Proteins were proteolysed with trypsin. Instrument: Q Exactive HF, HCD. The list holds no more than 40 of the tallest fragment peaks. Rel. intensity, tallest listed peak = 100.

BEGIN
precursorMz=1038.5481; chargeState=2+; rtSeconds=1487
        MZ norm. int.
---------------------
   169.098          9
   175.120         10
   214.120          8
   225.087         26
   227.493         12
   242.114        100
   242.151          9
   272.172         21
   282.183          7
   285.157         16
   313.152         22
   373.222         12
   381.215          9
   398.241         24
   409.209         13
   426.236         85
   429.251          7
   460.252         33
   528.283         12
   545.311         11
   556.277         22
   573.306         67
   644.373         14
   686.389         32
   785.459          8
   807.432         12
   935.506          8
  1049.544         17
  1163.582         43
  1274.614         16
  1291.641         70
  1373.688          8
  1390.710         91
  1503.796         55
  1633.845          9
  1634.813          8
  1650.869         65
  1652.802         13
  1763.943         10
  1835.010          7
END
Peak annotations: 169.10 internal PA, 175.12 y1, 214.12 a2, 242.11 b2, 272.17 y2, 282.18 internal PAI, 285.16 a3, 313.15 b3, 373.22 y3, 398.24 a4, 426.24 b4, 429.25 internal PAIF, 460.25 y4, 545.31 a5, 573.31 b5, 644.37 y6, 686.39 b6, 785.46 b7, 807.43 y7, 935.51 y8, 1049.54 y9, 1163.58 y10, 1274.61 y11-NH3, 1291.64 y11, 1373.69 y12-NH3, 1390.71 y12, 1503.80 y13, 1633.85 y14-NH3, 1650.87 y14, 1763.94 y15
Putative peptide: [+57.0215]-SPAIFIVQNNQYAISTPR (confidence 35%)